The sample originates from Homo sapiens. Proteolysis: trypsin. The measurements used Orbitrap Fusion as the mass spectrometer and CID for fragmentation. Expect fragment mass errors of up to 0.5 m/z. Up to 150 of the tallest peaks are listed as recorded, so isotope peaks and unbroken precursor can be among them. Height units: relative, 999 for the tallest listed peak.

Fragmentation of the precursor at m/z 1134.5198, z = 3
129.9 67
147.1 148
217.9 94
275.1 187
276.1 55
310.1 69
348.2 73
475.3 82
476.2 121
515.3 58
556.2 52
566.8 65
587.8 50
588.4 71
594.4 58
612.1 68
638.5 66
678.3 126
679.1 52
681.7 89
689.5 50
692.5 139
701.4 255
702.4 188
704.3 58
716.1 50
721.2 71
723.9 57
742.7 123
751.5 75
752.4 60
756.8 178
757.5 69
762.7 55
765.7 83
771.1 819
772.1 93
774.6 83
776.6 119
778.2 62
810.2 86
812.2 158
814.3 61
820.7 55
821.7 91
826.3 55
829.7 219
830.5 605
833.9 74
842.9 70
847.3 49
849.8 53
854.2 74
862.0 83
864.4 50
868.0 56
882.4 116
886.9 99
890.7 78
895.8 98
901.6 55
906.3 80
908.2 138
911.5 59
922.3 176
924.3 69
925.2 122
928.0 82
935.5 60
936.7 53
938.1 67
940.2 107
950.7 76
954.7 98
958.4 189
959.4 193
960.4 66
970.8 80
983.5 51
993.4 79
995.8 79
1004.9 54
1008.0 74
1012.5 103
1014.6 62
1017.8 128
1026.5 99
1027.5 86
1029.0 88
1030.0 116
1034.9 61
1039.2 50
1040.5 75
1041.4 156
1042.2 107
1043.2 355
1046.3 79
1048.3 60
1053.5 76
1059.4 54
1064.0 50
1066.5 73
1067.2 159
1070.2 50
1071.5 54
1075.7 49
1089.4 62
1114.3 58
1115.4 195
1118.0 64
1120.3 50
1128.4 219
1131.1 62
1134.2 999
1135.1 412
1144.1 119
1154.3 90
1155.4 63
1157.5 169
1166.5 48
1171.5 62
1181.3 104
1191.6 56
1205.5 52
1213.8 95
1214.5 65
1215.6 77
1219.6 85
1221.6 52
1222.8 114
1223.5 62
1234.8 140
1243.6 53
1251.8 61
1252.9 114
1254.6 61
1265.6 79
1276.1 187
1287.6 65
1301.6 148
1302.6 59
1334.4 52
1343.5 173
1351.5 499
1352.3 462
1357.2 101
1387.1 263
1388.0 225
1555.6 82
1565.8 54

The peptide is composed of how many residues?
Residue count: 31.

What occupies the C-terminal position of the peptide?
Q, glutamine.

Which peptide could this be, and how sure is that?
NHLSGEIC[Carbamidomethyl]EMQTEELAGNSETLKEPETVGAQ
Match confidence: 99%
Lower-ranked matches: -

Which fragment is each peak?
m/z 147.1: y1
m/z 275.1: y3
m/z 348.2: b3-NH3
m/z 475.3: y5
m/z 638.5: b6
m/z 701.4: y7
m/z 751.5: b7
m/z 830.5: y8
m/z 886.9: b15²⁺
m/z 911.5: b8
m/z 922.3: b16²⁺
m/z 950.7: b17²⁺
m/z 958.4: y9
m/z 1040.5: b9
m/z 1043.2: b28³⁺ or y20-H2O²⁺
m/z 1053.5: y10-H2O
m/z 1071.5: y10
m/z 1115.4: b20²⁺
m/z 1171.5: b10
m/z 1222.8: b22²⁺
m/z 1301.6: y12
m/z 1302.6: y12 iso1
m/z 1351.5: b24²⁺

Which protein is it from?
Pericentriolar material 1 protein (PCM1, Q15154), residues 1992 to 2022.

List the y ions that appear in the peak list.
y1, y3, y5, y7, y8, y9, y10 and y12.

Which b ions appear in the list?
b6, b7, b8, b9, b10, b15, b16, b17, b20, b22 and b24.

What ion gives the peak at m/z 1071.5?
Ion: y10. m/z: 1071.5. Corresponds to the last 10 residues (LKEPETVGAQ), charge 1+.